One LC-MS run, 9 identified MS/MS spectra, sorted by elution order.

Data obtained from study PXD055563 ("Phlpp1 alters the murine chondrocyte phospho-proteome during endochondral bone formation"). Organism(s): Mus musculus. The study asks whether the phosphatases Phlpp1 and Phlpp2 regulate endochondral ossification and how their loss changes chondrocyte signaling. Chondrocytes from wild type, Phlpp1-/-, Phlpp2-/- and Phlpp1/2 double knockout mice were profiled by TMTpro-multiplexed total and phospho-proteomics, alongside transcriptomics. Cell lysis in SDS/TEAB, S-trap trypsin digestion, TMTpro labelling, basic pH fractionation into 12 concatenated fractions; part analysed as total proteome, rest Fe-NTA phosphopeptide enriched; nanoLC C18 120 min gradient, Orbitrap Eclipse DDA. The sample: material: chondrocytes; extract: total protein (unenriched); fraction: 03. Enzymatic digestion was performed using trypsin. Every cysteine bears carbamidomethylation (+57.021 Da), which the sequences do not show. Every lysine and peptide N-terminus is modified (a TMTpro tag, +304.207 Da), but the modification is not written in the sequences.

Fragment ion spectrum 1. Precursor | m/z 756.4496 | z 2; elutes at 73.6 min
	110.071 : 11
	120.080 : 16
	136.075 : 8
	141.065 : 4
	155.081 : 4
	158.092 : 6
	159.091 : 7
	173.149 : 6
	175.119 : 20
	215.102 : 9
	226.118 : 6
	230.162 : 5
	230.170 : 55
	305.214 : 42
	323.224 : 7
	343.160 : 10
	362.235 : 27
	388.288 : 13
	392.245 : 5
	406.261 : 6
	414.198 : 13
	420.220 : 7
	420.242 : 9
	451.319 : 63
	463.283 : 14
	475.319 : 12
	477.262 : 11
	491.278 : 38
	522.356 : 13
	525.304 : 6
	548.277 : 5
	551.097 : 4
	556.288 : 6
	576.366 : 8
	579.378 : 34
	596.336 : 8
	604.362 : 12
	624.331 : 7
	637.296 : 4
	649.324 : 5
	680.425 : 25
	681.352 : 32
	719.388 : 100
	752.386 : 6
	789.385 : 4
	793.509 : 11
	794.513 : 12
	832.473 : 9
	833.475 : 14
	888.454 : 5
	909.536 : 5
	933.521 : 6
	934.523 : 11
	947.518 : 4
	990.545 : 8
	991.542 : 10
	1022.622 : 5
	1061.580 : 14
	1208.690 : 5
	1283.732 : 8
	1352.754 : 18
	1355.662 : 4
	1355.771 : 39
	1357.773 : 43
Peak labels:
305.214  intact tag
362.235  b1
451.319  y1
463.283  a2
491.278  b2
522.356  y2
576.366  a3
579.378  y3
604.362  b3
680.425  y4
719.388  b4
793.509  y5
832.473  b5
933.521  b6
990.545  b7
1061.580  b8
Hits: {"GELDLTGAK": "99%"}

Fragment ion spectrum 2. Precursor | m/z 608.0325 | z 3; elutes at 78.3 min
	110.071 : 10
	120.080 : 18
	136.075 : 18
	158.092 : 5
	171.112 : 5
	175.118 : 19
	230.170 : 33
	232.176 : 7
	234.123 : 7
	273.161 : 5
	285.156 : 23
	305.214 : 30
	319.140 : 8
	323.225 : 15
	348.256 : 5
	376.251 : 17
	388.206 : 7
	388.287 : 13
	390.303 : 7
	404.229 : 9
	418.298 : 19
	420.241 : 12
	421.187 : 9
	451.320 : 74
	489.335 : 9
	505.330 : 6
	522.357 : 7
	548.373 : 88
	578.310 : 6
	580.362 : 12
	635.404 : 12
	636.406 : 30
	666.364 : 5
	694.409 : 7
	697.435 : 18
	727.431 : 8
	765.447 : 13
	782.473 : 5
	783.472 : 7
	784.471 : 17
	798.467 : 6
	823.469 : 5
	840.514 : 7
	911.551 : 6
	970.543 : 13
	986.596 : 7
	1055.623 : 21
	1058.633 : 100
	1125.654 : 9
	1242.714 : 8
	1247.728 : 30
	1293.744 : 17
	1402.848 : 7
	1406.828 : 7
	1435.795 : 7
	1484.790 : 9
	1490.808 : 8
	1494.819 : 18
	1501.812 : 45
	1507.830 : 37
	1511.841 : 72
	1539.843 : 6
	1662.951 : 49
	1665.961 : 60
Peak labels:
158.092  y1-NH3
175.118  y1
305.214  intact tag
420.241  b1
697.435  y6
784.471  y7
970.543  y8
1125.654  b4
1293.744  b6
1402.848  y9
1406.828  b7
Hits: {"DKWSPALQIR": "90%"}

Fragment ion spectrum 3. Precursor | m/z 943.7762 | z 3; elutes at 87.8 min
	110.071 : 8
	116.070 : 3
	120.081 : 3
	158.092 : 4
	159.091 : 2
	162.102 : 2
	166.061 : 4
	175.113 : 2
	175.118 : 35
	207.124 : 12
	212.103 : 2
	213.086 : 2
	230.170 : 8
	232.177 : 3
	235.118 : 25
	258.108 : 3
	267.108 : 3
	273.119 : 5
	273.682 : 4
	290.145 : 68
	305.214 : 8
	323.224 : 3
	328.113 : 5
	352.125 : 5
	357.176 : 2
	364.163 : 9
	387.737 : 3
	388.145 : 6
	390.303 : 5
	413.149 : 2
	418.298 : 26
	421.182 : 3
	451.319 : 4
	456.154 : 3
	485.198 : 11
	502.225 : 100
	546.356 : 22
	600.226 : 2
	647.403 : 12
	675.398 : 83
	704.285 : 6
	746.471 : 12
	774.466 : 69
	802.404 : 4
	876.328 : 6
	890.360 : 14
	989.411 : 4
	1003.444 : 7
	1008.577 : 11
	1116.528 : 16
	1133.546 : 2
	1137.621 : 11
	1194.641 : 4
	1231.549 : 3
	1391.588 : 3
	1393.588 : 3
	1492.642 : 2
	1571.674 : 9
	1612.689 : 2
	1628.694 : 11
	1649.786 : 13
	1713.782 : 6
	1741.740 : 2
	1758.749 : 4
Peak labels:
110.071  immonium H
158.092  y1-NH3
159.091  immonium W
175.118  y1
207.124  PH-CO internal
213.086  DP internal
235.118  PH internal
258.108  QE internal
267.108  HE internal
273.119  y2-NH3
290.145  y2
305.214  intact tag
328.113  DPD internal
357.176  QEV internal
364.163  PHE internal
388.145  y3-NH3
390.303  a1
418.298  b1
421.182  PHEG internal
485.198  y4-NH3
502.225  y4
546.356  b2
600.226  y5-NH3
647.403  a3
675.398  b3
704.285  y6
746.471  a4
774.466  b4
890.360  y7
1003.444  y8
1008.577  b6
1116.528  y9
1137.621  b7
1194.641  b8
1231.549  y10
1391.588  y11
1571.674  y13-CH4SO
1628.694  y14-CH4SO
1649.786  b12-CH4SO
1713.782  b12
Hits: {"LQEVPHEGPM(ox)CDLLWSDPDDR": "99%"}

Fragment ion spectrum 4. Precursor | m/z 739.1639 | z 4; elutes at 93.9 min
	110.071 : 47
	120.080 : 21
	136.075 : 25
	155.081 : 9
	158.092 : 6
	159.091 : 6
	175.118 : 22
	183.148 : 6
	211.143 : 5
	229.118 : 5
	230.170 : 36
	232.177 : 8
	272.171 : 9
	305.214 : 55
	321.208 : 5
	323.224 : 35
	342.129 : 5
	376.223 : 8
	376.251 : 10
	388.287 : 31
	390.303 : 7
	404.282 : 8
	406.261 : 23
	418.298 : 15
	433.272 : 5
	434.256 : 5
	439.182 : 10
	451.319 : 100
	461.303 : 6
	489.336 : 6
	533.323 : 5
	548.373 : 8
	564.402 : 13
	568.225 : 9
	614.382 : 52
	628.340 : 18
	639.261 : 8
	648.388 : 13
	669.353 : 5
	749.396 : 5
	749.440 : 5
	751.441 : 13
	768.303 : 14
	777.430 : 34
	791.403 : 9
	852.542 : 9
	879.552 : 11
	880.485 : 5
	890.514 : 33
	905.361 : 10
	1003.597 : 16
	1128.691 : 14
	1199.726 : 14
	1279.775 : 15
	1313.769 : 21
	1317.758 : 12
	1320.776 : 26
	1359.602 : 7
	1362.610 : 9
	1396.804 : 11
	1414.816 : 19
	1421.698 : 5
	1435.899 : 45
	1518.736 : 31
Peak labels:
110.071  immonium H
136.075  immonium Y
305.214  intact tag
342.129  PED internal
376.223  y3^2
406.261  b1
439.182  PPED internal
451.319  y1
568.225  PPEDE internal
614.382  y2
639.261  PPEDEA internal
648.388  b3
749.440  a4
751.441  y3
777.430  b4
880.485  y4
890.514  b5
1003.597  b6
1435.899  b7
1518.736  y10
Hits: {"TLEELLKPPEDEAEHYK": "99%"}

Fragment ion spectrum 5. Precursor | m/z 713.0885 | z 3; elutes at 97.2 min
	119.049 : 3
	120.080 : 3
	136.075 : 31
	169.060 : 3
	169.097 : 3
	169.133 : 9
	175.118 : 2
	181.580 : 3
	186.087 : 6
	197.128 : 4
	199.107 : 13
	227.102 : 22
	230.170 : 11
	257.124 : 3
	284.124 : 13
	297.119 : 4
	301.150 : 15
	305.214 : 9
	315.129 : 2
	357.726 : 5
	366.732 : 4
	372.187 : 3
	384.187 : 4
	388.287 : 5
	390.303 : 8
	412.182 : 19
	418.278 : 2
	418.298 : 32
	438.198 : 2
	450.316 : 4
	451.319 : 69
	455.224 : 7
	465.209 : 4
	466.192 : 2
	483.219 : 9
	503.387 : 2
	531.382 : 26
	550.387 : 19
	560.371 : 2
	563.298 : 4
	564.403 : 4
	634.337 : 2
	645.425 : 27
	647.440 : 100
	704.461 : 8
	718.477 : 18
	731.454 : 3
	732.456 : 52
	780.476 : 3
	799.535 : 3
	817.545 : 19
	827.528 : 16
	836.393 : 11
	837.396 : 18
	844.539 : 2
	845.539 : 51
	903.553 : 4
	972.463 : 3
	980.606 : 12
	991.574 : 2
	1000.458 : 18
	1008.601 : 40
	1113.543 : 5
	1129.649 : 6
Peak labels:
136.075  immonium Y
169.097  AP internal
169.133  PV-CO internal
186.087  GQ internal
197.128  PV internal
199.107  PE-CO internal
227.102  PE internal
257.124  GQA internal
284.124  PEG internal
297.119  EGQ-H2O internal
305.214  intact tag
315.129  EGQ internal
390.303  a1
412.182  PEGQ internal
418.298  b1
451.319  y1
483.219  PEGQA internal
503.387  a2
531.382  b2
550.387  y2
645.425  b3
647.440  y3
704.461  a4
718.477  y4
732.456  b4
817.545  a5
827.528  b5-H2O
845.539  b5
903.553  y6
980.606  a6
991.574  b6-NH3
1008.601  b6
1129.649  y8
Hits: {"LINSLYPEGQAPVK": "99%"}

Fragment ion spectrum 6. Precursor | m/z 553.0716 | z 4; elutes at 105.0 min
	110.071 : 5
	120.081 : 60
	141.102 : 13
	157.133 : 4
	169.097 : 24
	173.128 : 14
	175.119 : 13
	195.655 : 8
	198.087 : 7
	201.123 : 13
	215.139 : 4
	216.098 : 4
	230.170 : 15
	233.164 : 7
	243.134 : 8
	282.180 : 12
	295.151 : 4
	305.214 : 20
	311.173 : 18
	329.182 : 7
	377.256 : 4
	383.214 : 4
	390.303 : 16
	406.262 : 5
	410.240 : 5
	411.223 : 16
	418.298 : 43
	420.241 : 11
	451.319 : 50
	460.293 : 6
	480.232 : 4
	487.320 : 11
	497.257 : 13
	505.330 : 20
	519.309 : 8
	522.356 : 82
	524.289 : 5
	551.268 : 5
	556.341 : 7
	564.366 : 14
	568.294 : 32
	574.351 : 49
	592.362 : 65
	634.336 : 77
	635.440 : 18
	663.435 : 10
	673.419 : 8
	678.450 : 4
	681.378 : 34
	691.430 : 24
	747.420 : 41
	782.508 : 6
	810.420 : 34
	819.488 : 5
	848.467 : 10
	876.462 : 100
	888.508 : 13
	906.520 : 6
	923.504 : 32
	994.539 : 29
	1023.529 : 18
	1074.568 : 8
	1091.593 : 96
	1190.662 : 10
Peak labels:
110.071  immonium H
141.102  PA-CO internal
169.097  PA internal
173.128  SI-CO internal
175.119  y1
198.087  QS-H2O internal
201.123  SI internal
215.139  LE-CO internal
216.098  QS internal
243.134  LE internal
282.180  PAL internal
295.151  y2-NH3
305.214  intact tag
311.173  QSI-H2O internal
329.182  QSI internal
383.214  y3
390.303  a1
411.223  PALE internal
418.298  b1
480.232  y4-NH3
487.320  b2-H2O
497.257  y4
505.330  b2
551.268  y5-NH3
564.366  a3
568.294  y5
574.351  b3-H2O
592.362  b3
663.435  a4
673.419  b4-H2O
681.378  y6
691.430  b4
810.420  y7
819.488  b5
888.508  b6-H2O
906.520  b6
923.504  y8
994.539  y9
1074.568  y10-NH3
1091.593  y10
1190.662  y11
Hits: {"ISSVQSIVPALEIANAHR": "99%"}
Looks chimeric with: DVDLEFLAK, charge 3, m/z 553.33; its peaks: y1 451.319, b2 519.309, y2 522.356, b3 634.336, y3 635.440, b4 747.420, y4 782.508, b5 876.462, b6 1023.529

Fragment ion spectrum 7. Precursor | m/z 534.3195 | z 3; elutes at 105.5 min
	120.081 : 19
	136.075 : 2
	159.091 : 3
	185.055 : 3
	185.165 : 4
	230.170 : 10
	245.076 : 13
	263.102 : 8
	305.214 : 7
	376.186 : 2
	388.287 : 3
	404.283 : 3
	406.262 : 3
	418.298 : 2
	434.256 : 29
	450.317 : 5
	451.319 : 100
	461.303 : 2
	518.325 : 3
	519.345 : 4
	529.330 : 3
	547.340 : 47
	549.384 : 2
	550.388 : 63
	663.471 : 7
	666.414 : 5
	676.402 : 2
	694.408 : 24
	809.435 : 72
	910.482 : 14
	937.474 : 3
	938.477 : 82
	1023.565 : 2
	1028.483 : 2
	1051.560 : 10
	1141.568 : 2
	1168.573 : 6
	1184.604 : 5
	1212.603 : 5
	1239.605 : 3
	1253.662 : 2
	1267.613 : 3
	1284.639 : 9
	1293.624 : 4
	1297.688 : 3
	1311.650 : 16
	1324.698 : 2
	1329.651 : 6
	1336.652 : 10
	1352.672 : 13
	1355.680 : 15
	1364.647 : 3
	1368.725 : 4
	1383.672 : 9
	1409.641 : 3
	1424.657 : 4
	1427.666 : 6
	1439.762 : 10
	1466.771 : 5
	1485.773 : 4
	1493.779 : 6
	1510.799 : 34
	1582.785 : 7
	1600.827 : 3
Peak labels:
120.081  immonium F
245.076  DE internal
263.102  FD internal
305.214  intact tag
376.186  LFD internal
406.262  a1
434.256  b1
451.319  y1
519.345  a2
529.330  b2-H2O
547.340  b2
550.388  y2
663.471  y3
666.414  a3
676.402  b3-H2O
694.408  b3
809.435  b4
910.482  a5
938.477  b5
1023.565  a6
1051.560  b6
Hits: {"ELFDELVK": "99%"}

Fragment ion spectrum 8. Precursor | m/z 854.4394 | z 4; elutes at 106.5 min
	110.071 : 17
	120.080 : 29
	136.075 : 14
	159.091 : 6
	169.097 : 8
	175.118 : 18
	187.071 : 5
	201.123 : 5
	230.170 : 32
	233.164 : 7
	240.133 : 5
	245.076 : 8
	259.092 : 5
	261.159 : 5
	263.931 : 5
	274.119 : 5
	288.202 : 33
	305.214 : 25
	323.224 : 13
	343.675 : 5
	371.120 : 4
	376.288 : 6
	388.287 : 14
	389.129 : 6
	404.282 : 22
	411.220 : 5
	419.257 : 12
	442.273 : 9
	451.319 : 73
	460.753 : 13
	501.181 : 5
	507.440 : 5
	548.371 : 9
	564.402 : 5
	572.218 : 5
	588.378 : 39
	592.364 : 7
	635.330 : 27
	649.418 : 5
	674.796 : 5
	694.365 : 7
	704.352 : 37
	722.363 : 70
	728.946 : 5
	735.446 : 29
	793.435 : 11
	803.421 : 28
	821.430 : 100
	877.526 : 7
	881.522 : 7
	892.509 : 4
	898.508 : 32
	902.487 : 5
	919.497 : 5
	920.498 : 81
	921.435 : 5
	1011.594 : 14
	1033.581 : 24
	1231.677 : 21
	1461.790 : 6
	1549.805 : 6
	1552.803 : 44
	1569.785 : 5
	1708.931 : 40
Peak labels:
110.071  immonium H
120.080  immonium F
136.075  immonium Y
187.071  GE internal
233.164  IF-CO internal
245.076  DE internal
261.159  IF internal
305.214  intact tag
389.129  EGSD internal
419.257  b1
451.319  y1
588.378  y2
635.330  b3
694.365  a4
704.352  b4-H2O
722.363  b4
735.446  y3
793.435  a5
803.421  b5-H2O
821.430  b5
892.509  a6
898.508  y4
902.487  b6-H2O
920.498  b6
1011.594  y5
1033.581  b7
1231.677  y7
Hits: {"NTDSVVIFSGEGSDELTQGYIYFHK": "99%"}

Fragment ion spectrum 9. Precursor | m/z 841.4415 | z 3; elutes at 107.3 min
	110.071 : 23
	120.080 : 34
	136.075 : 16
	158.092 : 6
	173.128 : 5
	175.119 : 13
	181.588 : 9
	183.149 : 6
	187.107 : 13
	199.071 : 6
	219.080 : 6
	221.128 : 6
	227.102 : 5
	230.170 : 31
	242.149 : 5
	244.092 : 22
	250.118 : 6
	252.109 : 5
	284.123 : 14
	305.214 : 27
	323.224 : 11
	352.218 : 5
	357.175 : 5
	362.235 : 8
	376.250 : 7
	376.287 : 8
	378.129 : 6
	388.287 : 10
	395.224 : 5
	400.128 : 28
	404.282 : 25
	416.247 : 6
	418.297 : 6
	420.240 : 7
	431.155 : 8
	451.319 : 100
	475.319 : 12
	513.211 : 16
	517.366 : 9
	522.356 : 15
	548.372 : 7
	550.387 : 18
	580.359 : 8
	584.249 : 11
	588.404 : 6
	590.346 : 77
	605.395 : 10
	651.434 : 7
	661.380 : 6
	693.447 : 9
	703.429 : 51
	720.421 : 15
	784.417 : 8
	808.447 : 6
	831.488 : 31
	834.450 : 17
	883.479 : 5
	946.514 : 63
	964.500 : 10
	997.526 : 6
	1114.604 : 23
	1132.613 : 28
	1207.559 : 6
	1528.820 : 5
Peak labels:
136.075  immonium Y
187.107  VS internal
219.080  SM internal
242.149  IQ internal
244.092  QD internal
305.214  intact tag
357.175  DIQ internal
362.235  b1
451.319  y1
475.319  b2
522.356  y2
590.346  b3
605.395  y3-CH4SO
703.429  b4
720.421  y4-CH4SO
784.417  y4
831.488  b5
883.479  y5-CH4SO
946.514  b6
997.526  y6-CH4SO
1114.604  b8-H2O
1132.613  b8
Hits: {"GIDIQDVSMVVNYDM(ox)AK": "95%"}